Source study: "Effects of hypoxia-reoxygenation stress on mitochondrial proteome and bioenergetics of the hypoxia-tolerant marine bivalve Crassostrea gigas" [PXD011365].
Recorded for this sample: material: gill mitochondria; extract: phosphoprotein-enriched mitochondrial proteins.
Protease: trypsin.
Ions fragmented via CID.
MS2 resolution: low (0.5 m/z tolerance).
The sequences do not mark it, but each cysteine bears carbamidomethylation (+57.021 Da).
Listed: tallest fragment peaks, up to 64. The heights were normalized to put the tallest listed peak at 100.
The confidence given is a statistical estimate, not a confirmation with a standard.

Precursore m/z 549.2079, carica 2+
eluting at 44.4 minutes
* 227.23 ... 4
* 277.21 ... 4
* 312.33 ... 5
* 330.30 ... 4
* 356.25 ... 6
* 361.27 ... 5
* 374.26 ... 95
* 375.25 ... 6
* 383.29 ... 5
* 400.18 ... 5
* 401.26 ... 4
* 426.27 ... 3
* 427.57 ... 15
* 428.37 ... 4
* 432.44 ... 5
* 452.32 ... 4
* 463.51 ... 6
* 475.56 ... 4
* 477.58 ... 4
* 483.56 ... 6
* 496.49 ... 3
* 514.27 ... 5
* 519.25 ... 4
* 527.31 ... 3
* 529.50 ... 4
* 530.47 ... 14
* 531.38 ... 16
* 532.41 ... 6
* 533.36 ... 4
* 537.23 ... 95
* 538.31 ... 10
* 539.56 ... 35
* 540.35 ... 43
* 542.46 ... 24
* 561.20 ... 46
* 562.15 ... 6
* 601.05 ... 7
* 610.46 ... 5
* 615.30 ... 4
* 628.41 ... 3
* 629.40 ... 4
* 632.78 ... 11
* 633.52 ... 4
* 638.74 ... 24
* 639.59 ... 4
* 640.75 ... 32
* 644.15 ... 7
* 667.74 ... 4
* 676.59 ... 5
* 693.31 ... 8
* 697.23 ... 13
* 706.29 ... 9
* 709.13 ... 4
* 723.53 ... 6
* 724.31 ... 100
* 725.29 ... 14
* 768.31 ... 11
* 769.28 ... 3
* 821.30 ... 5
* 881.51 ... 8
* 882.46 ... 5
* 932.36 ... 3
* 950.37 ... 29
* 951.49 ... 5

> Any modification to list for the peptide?
No, none to report.

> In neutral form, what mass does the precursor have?
The expression (m/z − 1.00728) × 2 evaluates to 1096.401 Da.

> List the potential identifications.
EAEACYPEE
Confidence: confident
Next best: n/a

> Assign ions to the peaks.
  277.21 y(2)
  356.25 y(3)-H2O
  374.26 y(3)
  375.25 y(3) isotope
  519.25 y(4)-H2O
  537.23 y(4)
  538.31 y(4) isotope
  540.35 parent-H2O^2+
  561.20 b(5)
  562.15 b(5) isotope
  697.23 y(5)
  706.29 b(6)-H2O
  724.31 b(6)
  725.29 b(6) isotope
  768.31 y(6)
  769.28 y(6) isotope
  821.30 b(7)
  932.36 b(8)-H2O
  950.37 b(8)
  951.49 b(8) isotope

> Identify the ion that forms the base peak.
Identity of m/z 724.31: b(6) - the first 6 residues (EAEACY), charge 1+.

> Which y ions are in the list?
y2, y3, y4, y5 and y6.